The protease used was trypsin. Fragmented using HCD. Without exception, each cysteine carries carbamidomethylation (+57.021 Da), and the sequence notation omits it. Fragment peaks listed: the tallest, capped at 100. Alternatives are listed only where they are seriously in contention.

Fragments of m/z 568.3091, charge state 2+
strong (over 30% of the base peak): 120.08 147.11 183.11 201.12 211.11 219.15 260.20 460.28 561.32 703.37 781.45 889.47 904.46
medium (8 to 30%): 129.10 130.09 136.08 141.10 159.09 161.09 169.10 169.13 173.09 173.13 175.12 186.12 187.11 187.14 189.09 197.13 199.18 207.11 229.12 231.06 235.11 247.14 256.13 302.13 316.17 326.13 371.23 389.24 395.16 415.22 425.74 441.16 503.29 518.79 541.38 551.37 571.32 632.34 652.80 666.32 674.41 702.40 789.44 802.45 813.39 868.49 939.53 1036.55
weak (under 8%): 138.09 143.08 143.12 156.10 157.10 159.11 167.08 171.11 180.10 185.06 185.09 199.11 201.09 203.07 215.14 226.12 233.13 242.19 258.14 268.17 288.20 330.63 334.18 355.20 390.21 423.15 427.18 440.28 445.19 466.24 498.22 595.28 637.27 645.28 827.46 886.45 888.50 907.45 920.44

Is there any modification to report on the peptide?
Modifications to report: none.

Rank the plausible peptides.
{"VFSVAELQSR": "99%"}

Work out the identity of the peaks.
120.08 Imm-F; 889.47 y(8); 219.15 a(2); 703.37 y(6); 175.12 y(1); 247.14 b(2); 802.45 y(7); 316.17 b(3)-H2O; 503.29 y(4); 632.34 y(5); 334.18 b(3); 390.21 y(3)
Another precursor seems to contribute: VPASPLPGLER (2+, m/z 568.33): 197.13 b(2); 268.17 b(3); 355.20 b(4); 571.32 y(5); 781.45 y(7); 868.49 y(8); 939.53 y(9)